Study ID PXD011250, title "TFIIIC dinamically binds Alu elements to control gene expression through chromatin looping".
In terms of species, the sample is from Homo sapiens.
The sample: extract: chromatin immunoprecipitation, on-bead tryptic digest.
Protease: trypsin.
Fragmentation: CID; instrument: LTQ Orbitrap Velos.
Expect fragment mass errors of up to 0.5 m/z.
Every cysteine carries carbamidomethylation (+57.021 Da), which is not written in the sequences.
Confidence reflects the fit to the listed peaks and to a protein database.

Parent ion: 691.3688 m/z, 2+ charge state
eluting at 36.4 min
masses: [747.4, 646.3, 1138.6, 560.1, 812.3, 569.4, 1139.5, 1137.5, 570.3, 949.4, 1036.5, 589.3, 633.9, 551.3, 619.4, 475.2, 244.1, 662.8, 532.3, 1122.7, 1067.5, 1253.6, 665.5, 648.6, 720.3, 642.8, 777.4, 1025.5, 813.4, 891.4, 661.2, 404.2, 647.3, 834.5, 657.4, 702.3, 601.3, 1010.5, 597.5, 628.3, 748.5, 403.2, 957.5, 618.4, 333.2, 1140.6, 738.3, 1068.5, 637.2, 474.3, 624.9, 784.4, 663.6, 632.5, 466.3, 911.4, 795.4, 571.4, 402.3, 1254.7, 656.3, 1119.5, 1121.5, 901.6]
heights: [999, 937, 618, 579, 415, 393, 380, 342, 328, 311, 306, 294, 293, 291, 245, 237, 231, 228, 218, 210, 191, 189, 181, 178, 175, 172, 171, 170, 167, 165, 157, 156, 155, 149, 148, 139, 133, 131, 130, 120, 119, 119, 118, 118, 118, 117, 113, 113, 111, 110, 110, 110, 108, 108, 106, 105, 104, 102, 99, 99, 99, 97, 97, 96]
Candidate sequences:
* KGEGPEVDVNLPK (very high)
Theoretical neutral mass: 1380.7249 Da
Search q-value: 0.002
Neutral mass: 1380.723 Da
Peak assignments:
y2	244.1
y5	570.3
y7	784.4
y9	1010.5
y10	1067.5
y12	1253.6
b8	812.3
b9	911.4
b10	1025.5
b11	1138.6
b8-NH3	795.4
b11-NH3	1121.5
b12 2+ or y12-H2O 2+	618.4
y5 iso1	571.4
b8 iso1	813.4
y10 iso1	1068.5
b11 iso1	1139.5
y12 iso1	1254.7